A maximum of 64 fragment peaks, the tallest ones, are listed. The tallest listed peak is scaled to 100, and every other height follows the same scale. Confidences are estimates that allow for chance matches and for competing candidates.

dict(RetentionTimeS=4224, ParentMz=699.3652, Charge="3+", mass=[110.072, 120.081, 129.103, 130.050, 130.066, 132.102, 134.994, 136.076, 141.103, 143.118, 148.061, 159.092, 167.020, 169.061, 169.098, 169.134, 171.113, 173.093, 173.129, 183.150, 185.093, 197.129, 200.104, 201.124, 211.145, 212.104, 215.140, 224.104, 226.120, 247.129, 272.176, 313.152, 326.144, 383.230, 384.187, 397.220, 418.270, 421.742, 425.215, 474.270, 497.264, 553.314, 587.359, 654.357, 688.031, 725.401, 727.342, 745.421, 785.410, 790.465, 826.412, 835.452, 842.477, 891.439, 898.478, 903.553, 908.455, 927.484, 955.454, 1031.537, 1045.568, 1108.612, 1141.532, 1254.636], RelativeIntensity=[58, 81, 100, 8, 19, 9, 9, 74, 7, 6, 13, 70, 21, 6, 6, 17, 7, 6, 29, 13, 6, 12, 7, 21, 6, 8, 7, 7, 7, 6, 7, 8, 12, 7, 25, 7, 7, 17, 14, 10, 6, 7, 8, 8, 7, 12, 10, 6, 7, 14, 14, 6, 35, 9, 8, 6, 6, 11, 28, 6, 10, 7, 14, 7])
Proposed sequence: KNSSYFVEWIPNNVKTAV
Posterior probability: 90%
PTMs: none
Monoisotopic mass: 2095.0738 Da
Bonds covered: 8 of 17
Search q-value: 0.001
Measured neutral mass: 2095.074 Da
Stretches of unproven order: K1-N2, S3-F6, N12-V14, K15-V18
Labelled peaks: 418.270 y4 | 745.421 y7 | 842.477 y8 | 421.742 y8++ | 927.484 y16++ | 727.342 b6 | 826.412 b7 | 955.454 b8 | 1141.532 b9 | 1254.636 b10 | 171.113 y2-H2O | 201.124 y4-NH3++ | 226.120 b2-NH3 | 313.152 b3-NH3 | 200.104 b4-H2O++ | 173.093 int TA | 183.150 int IP-CO | 211.145 int IP | 212.104 int PN | 425.215 int PNNV | 553.314 int PNNVK | 654.357 int PNNVKT | 120.081 immonium F | 136.076 immonium Y | 159.092 immonium W

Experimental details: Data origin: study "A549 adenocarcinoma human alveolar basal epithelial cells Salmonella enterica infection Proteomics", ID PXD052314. Species listed for the study: Escherichia coli and Homo sapiens. Sample details: strain: A549; material: cells. The experiment did not involve protease digestion of the sample. Instrument and fragmentation method: Orbitrap Exploris 480, HCD.